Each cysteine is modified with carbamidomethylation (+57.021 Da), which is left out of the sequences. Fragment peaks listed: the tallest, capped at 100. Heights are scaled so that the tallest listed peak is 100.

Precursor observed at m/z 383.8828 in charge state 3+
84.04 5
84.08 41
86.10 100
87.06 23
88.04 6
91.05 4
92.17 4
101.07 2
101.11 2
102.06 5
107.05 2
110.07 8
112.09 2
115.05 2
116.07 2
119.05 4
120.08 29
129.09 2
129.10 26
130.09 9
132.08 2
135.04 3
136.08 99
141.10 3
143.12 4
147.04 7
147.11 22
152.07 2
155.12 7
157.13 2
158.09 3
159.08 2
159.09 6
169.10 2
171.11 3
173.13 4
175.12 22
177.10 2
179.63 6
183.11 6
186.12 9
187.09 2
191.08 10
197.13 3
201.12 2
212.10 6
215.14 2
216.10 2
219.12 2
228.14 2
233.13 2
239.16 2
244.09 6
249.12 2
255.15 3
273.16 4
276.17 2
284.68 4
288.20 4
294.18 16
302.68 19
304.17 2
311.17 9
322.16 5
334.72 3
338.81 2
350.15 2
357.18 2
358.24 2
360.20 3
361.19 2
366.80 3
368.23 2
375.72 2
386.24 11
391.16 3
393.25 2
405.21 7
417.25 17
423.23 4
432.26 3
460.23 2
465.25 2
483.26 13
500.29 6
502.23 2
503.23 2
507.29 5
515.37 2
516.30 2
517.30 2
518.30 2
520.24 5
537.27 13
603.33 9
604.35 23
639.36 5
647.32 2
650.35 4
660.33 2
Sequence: KGSLNINEFK
Conf.: very strong, 99%
Modified residues: none
Calculated monoisotopic mass: 1148.6190 Da
Matched intensity: 47%
Cleavages seen: 8 of 9
From protein: Protein S100-A13 (S100a13, P97352)
Protein positions: 30-39
Peak assignments:
ion	m/z
immonium E-18	84.04
immonium K-17	84.08
immonium L/I	86.10
immonium N	87.06
a1	101.11
immonium E	102.06
immonium F	120.08
y1-18	129.10
y1-17	130.09
y1	147.11
b2-17	169.10
b2	186.12
b3-18	255.15
b3	273.16
y2	294.18
int. INE	357.18
a4	358.24
b4-18	368.23
b4	386.24
int. NEF	391.16
y3-18	405.21
y3	423.23
b5-17	483.26
b5	500.29
y4-17	520.24
y4	537.27
y5	650.35

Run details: Sample species: Mus musculus. Experimental condition: material: brain tryptic digest; dose: 100 ng peptide injected. Protein digestion was performed with trypsin. How were the spectra acquired? On Q Exactive, using HCD.